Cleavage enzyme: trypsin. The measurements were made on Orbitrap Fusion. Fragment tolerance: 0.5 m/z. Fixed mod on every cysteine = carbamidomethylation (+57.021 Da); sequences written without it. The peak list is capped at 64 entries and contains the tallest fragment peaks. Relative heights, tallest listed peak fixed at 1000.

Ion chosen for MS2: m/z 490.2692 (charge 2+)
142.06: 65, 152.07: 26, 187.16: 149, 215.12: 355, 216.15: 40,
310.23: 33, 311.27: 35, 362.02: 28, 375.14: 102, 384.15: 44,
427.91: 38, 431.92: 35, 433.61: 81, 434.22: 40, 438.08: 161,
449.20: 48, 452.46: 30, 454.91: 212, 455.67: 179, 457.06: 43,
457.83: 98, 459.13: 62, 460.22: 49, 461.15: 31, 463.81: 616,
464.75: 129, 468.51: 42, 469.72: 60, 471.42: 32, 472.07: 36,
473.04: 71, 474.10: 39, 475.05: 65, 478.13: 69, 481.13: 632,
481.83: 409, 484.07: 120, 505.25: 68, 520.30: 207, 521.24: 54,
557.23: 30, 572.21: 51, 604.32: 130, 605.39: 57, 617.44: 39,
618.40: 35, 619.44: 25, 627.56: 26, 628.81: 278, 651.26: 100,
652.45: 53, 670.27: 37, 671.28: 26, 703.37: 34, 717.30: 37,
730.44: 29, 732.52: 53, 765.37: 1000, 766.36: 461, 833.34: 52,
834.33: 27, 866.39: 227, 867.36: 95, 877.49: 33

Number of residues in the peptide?
The peptide is 8 residues long.

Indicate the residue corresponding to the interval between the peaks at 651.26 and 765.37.
The interval measures 114.11 and matches asparagine (N), residue mass 114.04.

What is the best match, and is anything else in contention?
* ITNMPLYK 99%

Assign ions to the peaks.
187.16 is a2, 215.12 is b2, 310.23 is y2, 433.61 is y7++, 460.22 is b4, 481.13 is prec-H2O++, 520.30 is y4, 521.24 is y4 M+1, 557.23 is b5, 651.26 is y5, 670.27 is b6, 765.37 is y6, 766.36 is y6 M+1, 833.34 is b7, 834.33 is b7 M+1, 866.39 is y7, 867.36 is y7 M+1

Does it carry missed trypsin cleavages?
It has none.

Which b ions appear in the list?
b2, b4, b5, b6 and b7.